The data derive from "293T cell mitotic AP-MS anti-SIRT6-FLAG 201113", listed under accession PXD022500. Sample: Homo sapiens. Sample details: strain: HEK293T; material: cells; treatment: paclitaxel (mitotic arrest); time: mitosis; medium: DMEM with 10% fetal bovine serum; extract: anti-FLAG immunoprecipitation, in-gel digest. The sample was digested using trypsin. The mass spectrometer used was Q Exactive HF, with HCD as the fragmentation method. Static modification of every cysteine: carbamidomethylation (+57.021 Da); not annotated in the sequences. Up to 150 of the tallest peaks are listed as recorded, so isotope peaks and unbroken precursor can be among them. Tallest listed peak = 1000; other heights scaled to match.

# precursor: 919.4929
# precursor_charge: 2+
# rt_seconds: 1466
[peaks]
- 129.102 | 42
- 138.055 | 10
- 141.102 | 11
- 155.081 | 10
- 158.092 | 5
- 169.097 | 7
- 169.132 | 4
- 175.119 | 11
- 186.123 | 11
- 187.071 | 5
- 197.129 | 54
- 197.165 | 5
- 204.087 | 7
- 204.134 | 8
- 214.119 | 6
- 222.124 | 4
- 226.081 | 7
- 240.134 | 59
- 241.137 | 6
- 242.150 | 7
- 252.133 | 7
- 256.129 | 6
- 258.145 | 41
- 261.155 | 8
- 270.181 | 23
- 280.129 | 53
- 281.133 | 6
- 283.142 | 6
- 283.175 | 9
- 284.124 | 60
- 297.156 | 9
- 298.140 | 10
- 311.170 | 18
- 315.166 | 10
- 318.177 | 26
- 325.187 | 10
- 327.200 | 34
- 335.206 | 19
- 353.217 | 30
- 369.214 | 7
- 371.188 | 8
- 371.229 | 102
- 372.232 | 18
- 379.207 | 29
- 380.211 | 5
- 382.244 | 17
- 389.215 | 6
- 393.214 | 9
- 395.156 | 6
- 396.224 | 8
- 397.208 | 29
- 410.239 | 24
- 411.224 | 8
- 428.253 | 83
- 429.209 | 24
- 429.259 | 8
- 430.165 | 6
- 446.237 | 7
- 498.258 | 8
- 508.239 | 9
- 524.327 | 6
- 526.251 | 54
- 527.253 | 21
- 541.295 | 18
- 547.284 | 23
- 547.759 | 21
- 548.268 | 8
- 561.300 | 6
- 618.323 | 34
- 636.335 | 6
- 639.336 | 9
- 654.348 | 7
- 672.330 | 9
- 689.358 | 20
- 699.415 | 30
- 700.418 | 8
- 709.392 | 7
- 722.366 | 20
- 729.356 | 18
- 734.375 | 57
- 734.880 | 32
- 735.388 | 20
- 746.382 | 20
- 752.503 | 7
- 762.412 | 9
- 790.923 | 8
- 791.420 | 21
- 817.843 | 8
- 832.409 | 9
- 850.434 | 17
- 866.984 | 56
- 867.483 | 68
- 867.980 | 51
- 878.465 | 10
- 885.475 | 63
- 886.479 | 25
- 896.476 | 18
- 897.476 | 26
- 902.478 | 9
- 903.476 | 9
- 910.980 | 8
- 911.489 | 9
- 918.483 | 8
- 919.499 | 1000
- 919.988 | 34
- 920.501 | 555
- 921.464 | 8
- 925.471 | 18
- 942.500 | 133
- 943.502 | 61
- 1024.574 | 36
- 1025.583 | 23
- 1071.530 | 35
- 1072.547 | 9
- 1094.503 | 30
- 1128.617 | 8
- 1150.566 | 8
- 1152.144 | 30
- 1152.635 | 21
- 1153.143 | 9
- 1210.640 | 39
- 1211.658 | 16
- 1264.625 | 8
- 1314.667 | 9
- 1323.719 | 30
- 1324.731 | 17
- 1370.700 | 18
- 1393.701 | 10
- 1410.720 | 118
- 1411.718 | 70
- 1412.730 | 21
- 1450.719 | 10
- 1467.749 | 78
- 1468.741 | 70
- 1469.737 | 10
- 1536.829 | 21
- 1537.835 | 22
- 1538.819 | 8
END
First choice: not identified
Measured neutral mass: 1836.971 Da